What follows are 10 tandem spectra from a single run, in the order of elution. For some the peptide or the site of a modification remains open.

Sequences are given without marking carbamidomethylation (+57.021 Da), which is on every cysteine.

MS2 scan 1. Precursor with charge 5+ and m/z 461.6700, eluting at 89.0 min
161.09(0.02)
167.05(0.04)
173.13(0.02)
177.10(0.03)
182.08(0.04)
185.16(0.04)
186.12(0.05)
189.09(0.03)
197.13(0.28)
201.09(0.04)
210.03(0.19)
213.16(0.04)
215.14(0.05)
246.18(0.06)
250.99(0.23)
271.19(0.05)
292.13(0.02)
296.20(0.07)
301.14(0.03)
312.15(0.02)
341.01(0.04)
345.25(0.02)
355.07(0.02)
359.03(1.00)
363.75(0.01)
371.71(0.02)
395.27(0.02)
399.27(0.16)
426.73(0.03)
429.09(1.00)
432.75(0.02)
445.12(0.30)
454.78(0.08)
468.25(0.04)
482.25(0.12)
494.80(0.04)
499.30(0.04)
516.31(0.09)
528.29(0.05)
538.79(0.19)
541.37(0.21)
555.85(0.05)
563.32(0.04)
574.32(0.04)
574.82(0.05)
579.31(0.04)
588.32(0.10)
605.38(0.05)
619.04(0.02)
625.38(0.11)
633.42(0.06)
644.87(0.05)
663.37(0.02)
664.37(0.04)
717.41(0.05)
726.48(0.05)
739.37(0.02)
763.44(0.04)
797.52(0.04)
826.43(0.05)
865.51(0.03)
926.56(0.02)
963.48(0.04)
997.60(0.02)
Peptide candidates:
- EISTGDKIHLVIAEAGKPVVVK selected as M+1 (0.90)
Elemental formula: C104H179N27O31
Annotated peaks:
161.09(0.02) ?
167.05(0.04) ?
173.13(0.02) y3^2+
177.10(0.03) ?
182.08(0.04) ?
185.16(0.04) ?
186.12(0.05) ?
189.09(0.03) ?
197.13(0.28) ?
201.09(0.04) ?
210.03(0.19) ?
213.16(0.04) ?
215.14(0.05) a2
246.18(0.06) y2
250.99(0.23) ?
271.19(0.05) y5^2+
292.13(0.02) ?
296.20(0.07) internal-PVV
301.14(0.03) ?
312.15(0.02) b3-H2O
341.01(0.04) ?
345.25(0.02) y3
355.07(0.02) ?
359.03(1.00) ?
363.75(0.01) y7^2+
371.71(0.02) ?
395.27(0.02) internal-PVVV
399.27(0.16) y8^2+
426.73(0.03) ?
429.09(1.00) ?
432.75(0.02) ?
445.12(0.30) ?
454.78(0.08) y9-H2O^2+
468.25(0.04) ?
482.25(0.12) b9-H2O^2+
494.80(0.04) ?
499.30(0.04) y10^2+
516.31(0.09) ?
528.29(0.05) ?
538.79(0.19) b10-H2O^2+
541.37(0.21) y5
555.85(0.05) y11^2+
563.32(0.04) ?
574.32(0.04) ?
574.82(0.05) ?
579.31(0.04) ?
588.32(0.10) b17^3+
605.38(0.05) y12^2+
619.04(0.02) ?
625.38(0.11) ?
633.42(0.06) ?
644.87(0.05) b12-H2O^2+
663.37(0.02) ?
664.37(0.04) ?
717.41(0.05) ?
726.48(0.05) y7
739.37(0.02) ?
763.44(0.04) ?
797.52(0.04) y8
826.43(0.05) b8-H2O
865.51(0.03) ?
926.56(0.02) y9
963.48(0.04) b9-H2O
997.60(0.02) y10

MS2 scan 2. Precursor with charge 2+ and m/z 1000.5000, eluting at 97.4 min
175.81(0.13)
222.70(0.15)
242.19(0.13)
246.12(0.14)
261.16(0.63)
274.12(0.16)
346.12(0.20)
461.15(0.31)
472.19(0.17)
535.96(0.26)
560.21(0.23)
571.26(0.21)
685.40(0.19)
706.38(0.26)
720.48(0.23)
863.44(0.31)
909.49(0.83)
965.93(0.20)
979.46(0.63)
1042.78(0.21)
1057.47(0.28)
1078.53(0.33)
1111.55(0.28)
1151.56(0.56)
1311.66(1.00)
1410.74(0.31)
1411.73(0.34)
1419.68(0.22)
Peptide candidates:
- SWSEVVSLSDHSGPVTGVR selected as M+1 (0.90)
Elemental formula: C86H135N25O30
Annotated peaks:
175.81(0.13) ?
222.70(0.15) ?
242.19(0.13) ?
246.12(0.14) a2
261.16(0.63) ?
274.12(0.16) b2
346.12(0.20) ?
461.15(0.31) ?
472.19(0.17) b4-H2O
535.96(0.26) ?
560.21(0.23) ?
571.26(0.21) b5-H2O
685.40(0.19) y7
706.38(0.26) ?
720.48(0.23) ?
863.44(0.31) y17^2+
909.49(0.83) y9
965.93(0.20) ?
979.46(0.63) ?
1042.78(0.21) ?
1057.47(0.28) ?
1078.53(0.33) ?
1111.55(0.28) y11
1151.56(0.56) ?
1311.66(1.00) y13
1410.74(0.31) y14
1411.73(0.34) y14 isotope
1419.68(0.22) ?

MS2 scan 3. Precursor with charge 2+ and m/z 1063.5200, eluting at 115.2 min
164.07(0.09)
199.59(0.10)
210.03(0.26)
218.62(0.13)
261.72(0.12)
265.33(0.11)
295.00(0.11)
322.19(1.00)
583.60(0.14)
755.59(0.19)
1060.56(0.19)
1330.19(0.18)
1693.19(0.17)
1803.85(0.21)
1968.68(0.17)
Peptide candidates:
- GRVFEVSLGDLNNSEADFR selected as M+1 (0.60)
Annotated peaks:
164.07(0.09) ?
199.59(0.10) ?
210.03(0.26) ?
218.62(0.13) ?
261.72(0.12) ?
265.33(0.11) ?
295.00(0.11) ?
322.19(1.00) y2
583.60(0.14) ?
755.59(0.19) ?
1060.56(0.19) b10
1330.19(0.18) ?
1693.19(0.17) ?
1803.85(0.21) b17
1968.68(0.17) ?

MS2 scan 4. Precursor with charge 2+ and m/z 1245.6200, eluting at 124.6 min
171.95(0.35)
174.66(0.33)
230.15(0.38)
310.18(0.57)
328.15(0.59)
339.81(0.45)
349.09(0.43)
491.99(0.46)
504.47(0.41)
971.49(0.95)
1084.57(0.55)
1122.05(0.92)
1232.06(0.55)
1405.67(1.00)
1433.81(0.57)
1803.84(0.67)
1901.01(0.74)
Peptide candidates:
- VFPTEIHFISPSGESTTTFTKY selected as M+1 (0.60)
Annotated peaks:
171.95(0.35) ?
174.66(0.33) ?
230.15(0.38) internal-TK
310.18(0.57) y2
328.15(0.59) ?
339.81(0.45) ?
349.09(0.43) ?
491.99(0.46) ?
504.47(0.41) ?
971.49(0.95) b8
1084.57(0.55) b9
1122.05(0.92) y20^2+
1232.06(0.55) ?
1405.67(1.00) y13
1433.81(0.57) ?
1803.84(0.67) ?
1901.01(0.74) ?

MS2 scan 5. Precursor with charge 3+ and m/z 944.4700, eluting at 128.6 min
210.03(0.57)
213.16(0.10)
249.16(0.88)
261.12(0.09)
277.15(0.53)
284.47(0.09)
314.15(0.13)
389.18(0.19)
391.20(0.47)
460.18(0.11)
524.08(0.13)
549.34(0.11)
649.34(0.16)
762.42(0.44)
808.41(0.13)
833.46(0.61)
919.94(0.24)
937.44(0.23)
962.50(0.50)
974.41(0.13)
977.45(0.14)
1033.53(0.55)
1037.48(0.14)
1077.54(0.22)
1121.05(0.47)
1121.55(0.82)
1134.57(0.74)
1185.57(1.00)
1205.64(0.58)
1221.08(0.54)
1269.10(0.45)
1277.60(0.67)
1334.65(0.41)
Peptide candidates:
- LYNAGASSLDFDNKEATAEAINNFVR selected as M+1 (0.99)
Elemental formula: C123H188N34O43
Annotated peaks:
210.03(0.57) ?
213.16(0.10) ?
249.16(0.88) a2
261.12(0.09) ?
277.15(0.53) b2
284.47(0.09) ?
314.15(0.13) internal-NAGA
389.18(0.19) ?
391.20(0.47) b3
460.18(0.11) ?
524.08(0.13) ?
549.34(0.11) ?
649.34(0.16) y5
762.42(0.44) y6
808.41(0.13) ?
833.46(0.61) y7
919.94(0.24) y16^2+
937.44(0.23) ?
962.50(0.50) y8
974.41(0.13) ?
977.45(0.14) y17^2+
1033.53(0.55) y9
1037.48(0.14) ?
1077.54(0.22) y19^2+
1121.05(0.47) y20^2+
1121.55(0.82) y20^2+ isotope
1134.57(0.74) y10
1185.57(1.00) ?
1205.64(0.58) y11
1221.08(0.54) ?
1269.10(0.45) y24-NH3^2+
1277.60(0.67) y24^2+
1334.65(0.41) y12

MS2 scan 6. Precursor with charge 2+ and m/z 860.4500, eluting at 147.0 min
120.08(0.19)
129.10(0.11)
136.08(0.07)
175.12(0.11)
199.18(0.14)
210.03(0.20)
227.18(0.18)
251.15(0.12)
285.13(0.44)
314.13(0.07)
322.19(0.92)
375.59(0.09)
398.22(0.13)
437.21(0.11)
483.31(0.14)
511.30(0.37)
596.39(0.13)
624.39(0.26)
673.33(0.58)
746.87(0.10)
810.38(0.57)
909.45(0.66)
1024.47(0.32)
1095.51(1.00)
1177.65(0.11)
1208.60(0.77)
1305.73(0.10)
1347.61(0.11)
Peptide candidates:
- ILFHLADVPFEDFR selected as M+1 (0.99)
Elemental formula: C83H119N19O21
Annotated peaks:
120.08(0.19) F immonium
129.10(0.11) ?
136.08(0.07) ?
175.12(0.11) y1
199.18(0.14) a2
210.03(0.20) ?
227.18(0.18) b2
251.15(0.12) internal-HL
285.13(0.44) internal-FH
314.13(0.07) ?
322.19(0.92) y2
375.59(0.09) ?
398.22(0.13) internal-LFH
437.21(0.11) y3
483.31(0.14) a4
511.30(0.37) b4
596.39(0.13) a5
624.39(0.26) b5
673.33(0.58) y11^2+
746.87(0.10) y12^2+
810.38(0.57) y6
909.45(0.66) y7
1024.47(0.32) y8
1095.51(1.00) y9
1177.65(0.11) ?
1208.60(0.77) y10
1305.73(0.10) ?
1347.61(0.11) ?

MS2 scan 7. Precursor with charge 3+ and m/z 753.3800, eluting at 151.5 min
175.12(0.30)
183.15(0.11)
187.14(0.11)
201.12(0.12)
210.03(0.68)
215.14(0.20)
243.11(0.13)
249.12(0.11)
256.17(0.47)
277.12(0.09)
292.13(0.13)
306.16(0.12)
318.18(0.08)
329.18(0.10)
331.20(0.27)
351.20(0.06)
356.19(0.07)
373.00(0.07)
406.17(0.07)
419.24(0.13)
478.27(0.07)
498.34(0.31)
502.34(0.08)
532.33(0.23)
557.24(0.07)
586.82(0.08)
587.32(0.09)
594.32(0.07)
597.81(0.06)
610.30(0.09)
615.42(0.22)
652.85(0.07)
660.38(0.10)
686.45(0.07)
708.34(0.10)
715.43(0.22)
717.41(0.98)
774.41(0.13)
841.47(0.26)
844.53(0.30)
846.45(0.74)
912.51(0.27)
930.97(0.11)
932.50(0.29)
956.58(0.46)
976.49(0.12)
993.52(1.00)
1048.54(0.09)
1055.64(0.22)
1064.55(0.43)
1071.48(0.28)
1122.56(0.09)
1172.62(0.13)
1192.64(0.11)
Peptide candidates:
- AALLNQYYQ[Deamidated]QAFEGQLIMR (0.35)
- AALLNQYYQQAFEGQLIMR selected as M+1 (0.30)
- AALLNQYYQQ[Deamidated]AFEGQLIMR (0.20)
- AALLN[Deamidated]QYYQQAFEGQLIMR (0.05)
The extra dalton could be deamidation or an isotope peak.
Annotated peaks (first sequence):
175.12(0.30) y1
183.15(0.11) ?
187.14(0.11) ?
201.12(0.12) ?
210.03(0.68) ?
215.14(0.20) ?
243.11(0.13) internal-NQ
249.12(0.11) internal-FE-CO
256.17(0.47) b3
277.12(0.09) internal-FE
292.13(0.13) internal-QY
306.16(0.12) y2
318.18(0.08) ?
329.18(0.10) ?
331.20(0.27) ?
351.20(0.06) ?
356.19(0.07) internal-LNQ
373.00(0.07) ?
406.17(0.07) ?
419.24(0.13) y3
478.27(0.07) ?
498.34(0.31) ?
502.34(0.08) ?
532.33(0.23) y4
557.24(0.07) ?
586.82(0.08) ?
587.32(0.09) ?
594.32(0.07) b6-NH3
597.81(0.06) ?
610.30(0.09) ?
615.42(0.22) ?
652.85(0.07) ?
660.38(0.10) y5
686.45(0.07) ?
708.34(0.10) ?
715.43(0.22) ?
717.41(0.98) y6
774.41(0.13) b7
841.47(0.26) ?
844.53(0.30) ?
846.45(0.74) y7
912.51(0.27) ?
930.97(0.11) ?
932.50(0.29) ?
956.58(0.46) ?
976.49(0.12) y8-NH3
993.52(1.00) y8
1048.54(0.09) ?
1055.64(0.22) ?
1064.55(0.43) y9
1071.48(0.28) ?
1122.56(0.09) ?
1172.62(0.13) ?
1192.64(0.11) ?

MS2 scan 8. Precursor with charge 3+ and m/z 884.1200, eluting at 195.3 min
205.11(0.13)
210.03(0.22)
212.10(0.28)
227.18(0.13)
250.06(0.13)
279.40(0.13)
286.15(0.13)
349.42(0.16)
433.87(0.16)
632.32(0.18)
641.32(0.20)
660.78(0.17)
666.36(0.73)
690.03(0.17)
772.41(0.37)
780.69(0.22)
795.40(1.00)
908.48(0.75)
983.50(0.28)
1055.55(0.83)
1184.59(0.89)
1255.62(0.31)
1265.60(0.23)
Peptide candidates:
- VFFQHLPNPNSLAEFIESYIQR selected as M+1 (0.85)
Elemental formula: C124H181N31O34
Annotated peaks:
205.11(0.13) ?
210.03(0.22) ?
212.10(0.28) internal-PN
227.18(0.13) ?
250.06(0.13) ?
279.40(0.13) ?
286.15(0.13) y2-NH3
349.42(0.16) ?
433.87(0.16) ?
632.32(0.18) b11-H2O^2+
641.32(0.20) b11^2+
660.78(0.17) ?
666.36(0.73) y5
690.03(0.17) ?
772.41(0.37) b6
780.69(0.22) ?
795.40(1.00) y6
908.48(0.75) y7
983.50(0.28) b8
1055.55(0.83) y8
1184.59(0.89) y9
1255.62(0.31) y10
1265.60(0.23) ?

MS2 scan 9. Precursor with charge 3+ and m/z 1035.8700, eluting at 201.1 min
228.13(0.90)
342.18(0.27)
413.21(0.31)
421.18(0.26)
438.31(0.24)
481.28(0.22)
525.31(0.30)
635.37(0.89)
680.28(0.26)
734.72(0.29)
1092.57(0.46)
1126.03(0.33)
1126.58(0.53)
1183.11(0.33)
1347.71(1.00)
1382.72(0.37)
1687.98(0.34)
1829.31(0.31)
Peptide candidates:
- NLNAINTIGWYDAPLKDILSVICVCNK selected as M+1 (0.45)
- NLNAIN[Deamidated]TIGWYDAPLKDILSVICVCNK (0.15)
The extra dalton could be deamidation or an isotope peak.
Annotated peaks (first sequence):
228.13(0.90) b2
342.18(0.27) b3
413.21(0.31) b4
421.18(0.26) y3
438.31(0.24) ?
481.28(0.22) ?
525.31(0.30) ?
635.37(0.89) ?
680.28(0.26) y5
734.72(0.29) ?
1092.57(0.46) y9
1126.03(0.33) ?
1126.58(0.53) ?
1183.11(0.33) ?
1347.71(1.00) ?
1382.72(0.37) ?
1687.98(0.34) ?
1829.31(0.31) ?

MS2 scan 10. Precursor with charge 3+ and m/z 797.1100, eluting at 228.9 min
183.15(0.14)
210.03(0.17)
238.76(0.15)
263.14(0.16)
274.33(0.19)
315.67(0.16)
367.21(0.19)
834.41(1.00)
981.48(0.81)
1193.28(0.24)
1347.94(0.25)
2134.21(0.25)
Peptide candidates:
- EIPNLISVAFPLLFGYYIYR selected as M+1 (0.55)
Annotated peaks:
183.15(0.14) ?
210.03(0.17) ?
238.76(0.15) ?
263.14(0.16) ?
274.33(0.19) ?
315.67(0.16) ?
367.21(0.19) ?
834.41(1.00) y6
981.48(0.81) y7
1193.28(0.24) ?
1347.94(0.25) ?
2134.21(0.25) ?

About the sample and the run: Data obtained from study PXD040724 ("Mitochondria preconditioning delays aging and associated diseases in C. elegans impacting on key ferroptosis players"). The sample was obtained from Caenorhabditis elegans. About 4000 worms per sample lysed with a TissueLyser II, in-solution tryptic digestion, micro-SPE clean-up, LC-MS/MS on a Q Exactive. Experimental condition: material: whole worms; extract: tryptic digest of worm lysate. The digesting enzyme was trypsin. Mass spectrometer used: Q Exactive.